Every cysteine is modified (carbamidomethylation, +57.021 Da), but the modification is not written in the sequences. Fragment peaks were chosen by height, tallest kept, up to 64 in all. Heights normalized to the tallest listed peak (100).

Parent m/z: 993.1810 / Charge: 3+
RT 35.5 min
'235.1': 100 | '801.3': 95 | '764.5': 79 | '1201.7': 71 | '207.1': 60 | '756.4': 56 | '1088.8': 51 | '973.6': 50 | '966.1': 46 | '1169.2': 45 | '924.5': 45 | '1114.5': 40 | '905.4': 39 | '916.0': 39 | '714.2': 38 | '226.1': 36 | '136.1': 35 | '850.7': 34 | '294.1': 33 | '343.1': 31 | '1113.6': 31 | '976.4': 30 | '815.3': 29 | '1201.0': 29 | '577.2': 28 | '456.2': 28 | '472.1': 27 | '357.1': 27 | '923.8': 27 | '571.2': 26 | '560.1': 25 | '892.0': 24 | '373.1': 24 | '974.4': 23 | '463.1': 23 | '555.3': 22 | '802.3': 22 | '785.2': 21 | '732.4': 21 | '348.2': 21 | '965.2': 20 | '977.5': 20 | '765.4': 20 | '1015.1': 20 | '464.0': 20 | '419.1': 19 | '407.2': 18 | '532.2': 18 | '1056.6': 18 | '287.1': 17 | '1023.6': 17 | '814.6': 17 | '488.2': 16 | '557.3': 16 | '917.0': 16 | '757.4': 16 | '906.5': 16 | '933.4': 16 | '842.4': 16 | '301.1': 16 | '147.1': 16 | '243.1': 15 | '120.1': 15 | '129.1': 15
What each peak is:
ion	m/z
y(1)+ +K	147.1
y(2)+ +F	294.1
y(3)+ +I	407.2
y(8)+	905.4
y(9)+ +A	976.4
y(10)+ +H	1113.6
y(10)++	557.3
y(14)++	764.5
y(16)++ +AT	850.7
y(18)++ +VF	973.6
y(19)++ +V	1023.6
y(20)++ +M	1088.8
y(23)++ +PGA	1201.0
y(23)+++	801.3
b(2)+ +AY	235.1
b(3)+ +I	348.2
b(4)+ +D	463.1
b(5)+ +N	577.2
y(1)-H2O+	129.1
b(5)-NH3+	560.1
b(8)-NH3+	785.2
b(21)-H2O++	1056.6
a(2)+	207.1
b(9)+ or b(18)++	933.4
imm(F)	120.1
imm(Y)	136.1
y(8)+ 13C	906.5
y(9)+ 13C	977.5
Proposed sequence: AYIDNPGAMVVFATPGM(ox)LHAGLSLQIFK
Confidence: 0.85
Other possibilities: AYIDNPGAM(ox)VVFATPGMLHAGLSLQIFK (0.15)
The fragments leave the site open.
Chemical formula: C137H213N33O37S2
Explained intensity: 49%
Bond coverage: 15 of 27
Precursor neutral mass: 2976.521 Da

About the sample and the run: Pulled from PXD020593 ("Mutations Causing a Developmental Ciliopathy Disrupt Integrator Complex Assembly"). Species listed for the study: Drosophila melanogaster and Homo sapiens. The study identifies INTS13 germline variants in families with an oral-facial-digital ciliopathy and tests how they affect Integrator complex assembly. These runs are affinity pull-downs from nuclear extracts of S2 cells expressing tagged wild-type INTS13, the two patient-derived INTS13 variants, or INTS15, compared with control pull-downs, to identify co-purifying Integrator subunits. Proteolysis: trypsin. Analysis was carried out on Orbitrap Fusion. Fragment m/z values are accurate only to about 0.5.